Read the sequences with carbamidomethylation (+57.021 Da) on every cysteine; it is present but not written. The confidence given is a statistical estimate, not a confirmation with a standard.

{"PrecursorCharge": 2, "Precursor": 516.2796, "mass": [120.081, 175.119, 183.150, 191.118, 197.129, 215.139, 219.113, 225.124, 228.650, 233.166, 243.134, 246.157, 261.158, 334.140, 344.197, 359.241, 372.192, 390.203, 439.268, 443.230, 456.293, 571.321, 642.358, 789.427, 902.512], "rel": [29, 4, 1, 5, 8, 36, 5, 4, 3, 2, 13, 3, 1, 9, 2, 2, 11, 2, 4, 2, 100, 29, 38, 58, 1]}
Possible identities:
#1 ELFADPIAR, firm
Calculated monoisotopic mass: 1030.5447 Da; Precursor error: -0.1 ppm; Explained intensity: 97%; Bond coverage: 8 of 8; Protein: Phosphoglycerate kinase (LOC113494495, A0A7E5VK45); Protein positions: 320-328
Peak annotations: 175.119 (y1); 246.157 (y2); 359.241 (y3); 456.293 (y4); 228.650 (y4^2+); 571.321 (y5); 642.358 (y6); 789.427 (y7); 902.512 (y8); 243.134 (b2); 390.203 (b3); 439.268 (y4-17); 225.124 (b2-18); 372.192 (b3-18); 443.230 (b4-18); 215.139 (a2); 191.118 (int(FA-28)); 219.113 (int(FA)); 233.166 (int(LF-28)); 261.158 (int(LF)); 334.140 (int(FAD)); 120.081 (Imm-F)

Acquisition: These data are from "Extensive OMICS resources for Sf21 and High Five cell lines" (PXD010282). Organisms in this study: Spodoptera frugiperda and Trichoplusia ni. Experimental condition: strain: High Five; material: cells; extract: tryptic peptides, high pH reversed-phase prefractionated; method: MaxQuant Andromeda peak list, HCD FTMS. Peptides were produced with trypsin as the protease. Charge deconvolution was applied to those fragments whose charge was readable.